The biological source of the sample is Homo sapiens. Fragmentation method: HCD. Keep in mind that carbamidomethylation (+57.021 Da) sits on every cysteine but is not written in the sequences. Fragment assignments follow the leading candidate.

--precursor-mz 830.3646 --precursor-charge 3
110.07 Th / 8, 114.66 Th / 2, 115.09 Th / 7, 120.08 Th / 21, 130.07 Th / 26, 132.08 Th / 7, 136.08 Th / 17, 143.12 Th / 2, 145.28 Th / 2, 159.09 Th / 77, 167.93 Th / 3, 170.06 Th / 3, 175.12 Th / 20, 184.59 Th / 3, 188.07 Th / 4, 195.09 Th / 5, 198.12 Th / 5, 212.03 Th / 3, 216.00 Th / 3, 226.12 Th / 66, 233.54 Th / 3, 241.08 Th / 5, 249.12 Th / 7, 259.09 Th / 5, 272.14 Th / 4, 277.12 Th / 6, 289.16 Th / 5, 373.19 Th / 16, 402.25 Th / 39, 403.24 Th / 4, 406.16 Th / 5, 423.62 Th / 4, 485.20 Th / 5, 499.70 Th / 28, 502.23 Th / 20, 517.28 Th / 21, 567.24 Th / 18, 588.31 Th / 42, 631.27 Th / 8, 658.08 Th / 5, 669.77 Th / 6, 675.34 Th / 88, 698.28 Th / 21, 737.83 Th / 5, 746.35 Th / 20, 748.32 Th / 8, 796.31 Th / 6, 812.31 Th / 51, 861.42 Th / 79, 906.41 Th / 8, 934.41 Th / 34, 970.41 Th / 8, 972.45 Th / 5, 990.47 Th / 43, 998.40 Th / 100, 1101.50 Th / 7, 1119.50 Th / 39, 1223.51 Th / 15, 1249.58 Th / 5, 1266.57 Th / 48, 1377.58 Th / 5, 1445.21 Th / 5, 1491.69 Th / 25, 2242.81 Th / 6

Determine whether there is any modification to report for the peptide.
Yes, list oxidation on M5.

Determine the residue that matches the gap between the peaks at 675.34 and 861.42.
Here the gap is 186.08, a match for tryptophan (W) with its residue mass of 186.08.

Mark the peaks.
y1 175.12; y2 289.16; y3 402.25; y4 517.28; y5 588.31; y6 675.34; y7 861.42; y8 990.47; y9 1119.50; y10 1266.57; y12 1491.69; y12++ 746.35; b2 195.09; b6 567.24; b7 698.28; b8 812.31; b9 998.40; b9++ 499.70; b11 1223.51; y2-NH3 272.14; y8-H2O 972.45; y9-H2O 1101.50; y12-NH3++ 737.83; b8-CH4SO 748.32; b9-CH4SO 934.41; a9 970.41; internal PQ-CO 198.12; internal PQ 226.12; internal EE-H2O 241.08; internal FE-CO 249.12; internal EE 259.09; internal FE 277.12; internal PQF 373.19; internal FEE 406.16; internal PQFE 502.23; internal PQFEE 631.27; imm(H) 110.07; imm(F) 120.08; imm(W) 159.09

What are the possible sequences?
- HGPGM(+15.99)AMNWPQFEEWSADLNR 95%

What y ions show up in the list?
y1, y2, y3, y4, y5, y6, y7, y8, y9, y10 and y12.

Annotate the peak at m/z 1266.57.
The identity of the m/z 1266.57 peak is y10: the last 10 residues (FEEWSADLNR), charge 1+.

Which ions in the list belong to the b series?
b2, b6, b7, b8, b9 and b11.

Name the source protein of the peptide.
Protein kinase C and casein kinase substrate in neurons protein 2 (PACSIN2, Q9UNF0), residues 290 to 310.